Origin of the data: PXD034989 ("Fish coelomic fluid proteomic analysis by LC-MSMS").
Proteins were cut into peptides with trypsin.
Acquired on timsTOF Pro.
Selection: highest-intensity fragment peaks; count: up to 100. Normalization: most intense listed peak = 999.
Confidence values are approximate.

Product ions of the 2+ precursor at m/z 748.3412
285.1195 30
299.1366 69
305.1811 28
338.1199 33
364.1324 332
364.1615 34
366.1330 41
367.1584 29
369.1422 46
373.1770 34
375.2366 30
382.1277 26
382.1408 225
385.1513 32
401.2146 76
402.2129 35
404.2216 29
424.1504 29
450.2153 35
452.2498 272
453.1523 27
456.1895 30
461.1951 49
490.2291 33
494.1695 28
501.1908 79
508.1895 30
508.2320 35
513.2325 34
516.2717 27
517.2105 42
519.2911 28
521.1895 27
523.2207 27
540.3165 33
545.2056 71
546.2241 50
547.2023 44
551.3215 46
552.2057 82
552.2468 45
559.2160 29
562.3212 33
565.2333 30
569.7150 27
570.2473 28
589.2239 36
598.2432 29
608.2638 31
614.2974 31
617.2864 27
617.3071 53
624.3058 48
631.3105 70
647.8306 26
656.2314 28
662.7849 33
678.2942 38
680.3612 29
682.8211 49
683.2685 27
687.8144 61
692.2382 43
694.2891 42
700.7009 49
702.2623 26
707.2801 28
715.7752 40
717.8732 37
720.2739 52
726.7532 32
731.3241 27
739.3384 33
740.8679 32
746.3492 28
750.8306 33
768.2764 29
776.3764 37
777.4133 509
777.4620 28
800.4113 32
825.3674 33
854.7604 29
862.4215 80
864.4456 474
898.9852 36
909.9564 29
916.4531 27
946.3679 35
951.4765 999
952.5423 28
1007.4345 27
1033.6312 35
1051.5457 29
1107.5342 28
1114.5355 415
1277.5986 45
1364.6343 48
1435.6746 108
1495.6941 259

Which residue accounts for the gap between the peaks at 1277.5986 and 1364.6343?
gap=87.0357; residue=serine (S); residue mass=87.0320

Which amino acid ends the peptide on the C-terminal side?
K, that is, lysine.

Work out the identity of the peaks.
y9 = 951.4765, y7 = 777.4133, y8 = 864.4456, y10 = 1114.5355, b3-H2O = 364.1324, y4 = 452.2498, b3 = 382.1408, b4 = 545.2056, internal PEVSFA = 631.3105, y12 2+ = 682.8211, y12 = 1364.6343, y5 = 551.3215, y11 = 1277.5986, a4 = 517.2105, parent-H2O 2+ = 739.3384, y6 = 680.3612

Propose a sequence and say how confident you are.
MSYYSSPEVSFAK
How sure: secure

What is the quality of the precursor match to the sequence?
m/z (calc) = 748.3423; error = -1.5 ppm.

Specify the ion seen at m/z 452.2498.
The signal at m/z 452.2498 corresponds to y4, namely the last 4 residues (SFAK), charge 1+.